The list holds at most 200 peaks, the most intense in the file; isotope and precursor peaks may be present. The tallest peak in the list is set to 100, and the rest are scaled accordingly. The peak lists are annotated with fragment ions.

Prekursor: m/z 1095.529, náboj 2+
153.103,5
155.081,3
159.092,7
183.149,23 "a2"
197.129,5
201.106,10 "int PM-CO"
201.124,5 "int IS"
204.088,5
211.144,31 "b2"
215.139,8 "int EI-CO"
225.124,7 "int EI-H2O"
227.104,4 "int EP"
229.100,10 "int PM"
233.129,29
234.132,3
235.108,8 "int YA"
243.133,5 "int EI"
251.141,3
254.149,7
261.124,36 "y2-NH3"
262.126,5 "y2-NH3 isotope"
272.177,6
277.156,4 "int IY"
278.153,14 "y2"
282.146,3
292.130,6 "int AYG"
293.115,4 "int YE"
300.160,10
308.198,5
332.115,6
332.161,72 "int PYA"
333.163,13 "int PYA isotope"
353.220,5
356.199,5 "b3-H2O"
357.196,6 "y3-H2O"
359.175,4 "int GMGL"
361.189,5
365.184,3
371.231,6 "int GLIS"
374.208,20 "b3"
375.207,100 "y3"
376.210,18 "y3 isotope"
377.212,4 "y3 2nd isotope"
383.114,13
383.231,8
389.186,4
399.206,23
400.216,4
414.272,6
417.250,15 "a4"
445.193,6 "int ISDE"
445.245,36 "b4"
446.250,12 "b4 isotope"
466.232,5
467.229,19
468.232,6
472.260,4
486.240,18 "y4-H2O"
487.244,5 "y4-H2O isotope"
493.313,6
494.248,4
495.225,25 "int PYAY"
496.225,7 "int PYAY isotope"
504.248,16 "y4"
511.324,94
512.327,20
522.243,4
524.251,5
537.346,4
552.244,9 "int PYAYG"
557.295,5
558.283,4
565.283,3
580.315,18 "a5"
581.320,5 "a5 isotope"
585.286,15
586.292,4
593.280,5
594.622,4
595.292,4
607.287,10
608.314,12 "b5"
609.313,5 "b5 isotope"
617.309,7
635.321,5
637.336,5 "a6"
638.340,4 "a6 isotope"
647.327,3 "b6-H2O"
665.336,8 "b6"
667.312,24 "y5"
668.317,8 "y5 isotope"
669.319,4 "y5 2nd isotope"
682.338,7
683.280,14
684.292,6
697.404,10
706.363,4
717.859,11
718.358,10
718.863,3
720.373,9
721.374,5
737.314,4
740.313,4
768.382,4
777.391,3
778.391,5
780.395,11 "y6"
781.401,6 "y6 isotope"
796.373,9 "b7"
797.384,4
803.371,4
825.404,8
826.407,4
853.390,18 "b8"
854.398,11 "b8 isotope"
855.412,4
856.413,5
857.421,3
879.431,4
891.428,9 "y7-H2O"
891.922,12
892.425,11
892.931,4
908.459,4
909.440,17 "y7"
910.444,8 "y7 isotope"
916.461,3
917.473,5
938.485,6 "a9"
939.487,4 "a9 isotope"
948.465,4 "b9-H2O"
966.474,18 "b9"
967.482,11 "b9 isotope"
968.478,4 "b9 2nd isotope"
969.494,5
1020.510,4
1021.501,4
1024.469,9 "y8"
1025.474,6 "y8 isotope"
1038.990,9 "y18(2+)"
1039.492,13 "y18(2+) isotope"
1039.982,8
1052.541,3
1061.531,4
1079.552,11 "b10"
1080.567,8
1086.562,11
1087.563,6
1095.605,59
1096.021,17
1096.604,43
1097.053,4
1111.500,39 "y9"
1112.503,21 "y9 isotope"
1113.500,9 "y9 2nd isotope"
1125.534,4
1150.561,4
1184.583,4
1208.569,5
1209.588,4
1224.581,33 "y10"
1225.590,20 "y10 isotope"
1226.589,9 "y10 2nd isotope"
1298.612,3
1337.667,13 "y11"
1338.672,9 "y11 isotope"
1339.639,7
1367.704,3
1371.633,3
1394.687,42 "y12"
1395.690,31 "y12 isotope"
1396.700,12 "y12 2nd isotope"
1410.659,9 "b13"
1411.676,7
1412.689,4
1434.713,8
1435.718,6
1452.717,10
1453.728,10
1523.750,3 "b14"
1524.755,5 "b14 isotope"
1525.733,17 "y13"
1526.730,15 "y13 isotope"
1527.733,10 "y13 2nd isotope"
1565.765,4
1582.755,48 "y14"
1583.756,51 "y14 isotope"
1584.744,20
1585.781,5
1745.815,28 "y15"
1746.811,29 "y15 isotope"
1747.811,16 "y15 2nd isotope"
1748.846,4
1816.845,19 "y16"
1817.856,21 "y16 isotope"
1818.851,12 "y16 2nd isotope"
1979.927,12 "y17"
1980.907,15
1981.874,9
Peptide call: IPYAYGMGLISDEIYEPMK - 99%
Mods: none; Matched intensity: 61%; Bond coverage: 17 of 18; Stretches of unproven order: M18-K19

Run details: The study sought Arabidopsis apoplastic proteases that cleave bacterial flagellin at the C-terminus of the flg22 epitope. Proteins secreted into submerged culture medium were separated by native two-dimensional electrophoresis, active gel pieces were found with a fluorescence-quenching substrate and identified by in-gel digestion proteomics. Flagellin digests made with medium from wild-type and subtilase mutant plants were compared, and the leaf apoplast proteome was compared with the submerged culture medium proteome. Apoplastic fluid or o-chlorophenol-extracted culture medium proteins (or gel pieces) reduced with TCEP, alkylated, Lys-C/trypsin digested, C18 desalted; flagellin digests extracted without trypsin. Nano-LC C18, Q Exactive DDA, HCD top10. Recorded for this sample: organism: Arabidopsis thaliana; strain: Columbia; material: leaf apoplastic fluid; genotype: wild type; extract: Lys-C/trypsin digest. Protease: trypsin. Fragmentation: HCD; instrument: Q Exactive.